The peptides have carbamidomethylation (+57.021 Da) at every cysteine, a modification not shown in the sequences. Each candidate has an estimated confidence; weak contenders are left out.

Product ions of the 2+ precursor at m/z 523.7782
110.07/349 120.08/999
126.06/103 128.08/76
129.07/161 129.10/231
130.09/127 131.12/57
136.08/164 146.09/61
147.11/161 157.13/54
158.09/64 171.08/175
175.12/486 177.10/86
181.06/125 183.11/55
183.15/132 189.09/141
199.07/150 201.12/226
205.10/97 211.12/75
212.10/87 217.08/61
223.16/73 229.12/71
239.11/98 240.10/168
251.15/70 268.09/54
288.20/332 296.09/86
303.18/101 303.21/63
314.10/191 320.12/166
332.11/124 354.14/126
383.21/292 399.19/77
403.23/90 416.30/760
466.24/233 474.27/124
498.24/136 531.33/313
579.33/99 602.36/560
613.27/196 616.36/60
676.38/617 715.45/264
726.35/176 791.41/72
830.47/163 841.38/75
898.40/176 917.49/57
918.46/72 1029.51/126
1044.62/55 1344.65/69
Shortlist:
1. ESDLADLRK (confident)
Modifications: none
Precursor error: +1.4 ppm
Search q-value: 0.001
Neutral mass: 1045.542 Da
Order not fixed by the main ion series: E1-S2
Peak identities: 416.30 = y3, 602.36 = y5, 531.33 = y4, 715.45 = y6, 129.10 = y1-H2O, 314.10 = b3-H2O, 830.47 = y7, 147.11 = y1, 199.07 = b2-H2O, 189.09 = a2, 130.09 = y1-NH3, 332.11 = b3, 303.21 = y2, 217.08 = b2

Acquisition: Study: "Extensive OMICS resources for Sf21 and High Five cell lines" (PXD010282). The study covers Spodoptera frugiperda and Trichoplusia ni. The sample: strain: Sf21; material: cells; extract: tryptic peptides, high pH reversed-phase prefractionated; method: MaxQuant Andromeda peak list, HCD FTMS. The proteins were cleaved with trypsin. Where isotope peaks gave a fragment's charge, it was converted to its singly charged m/z.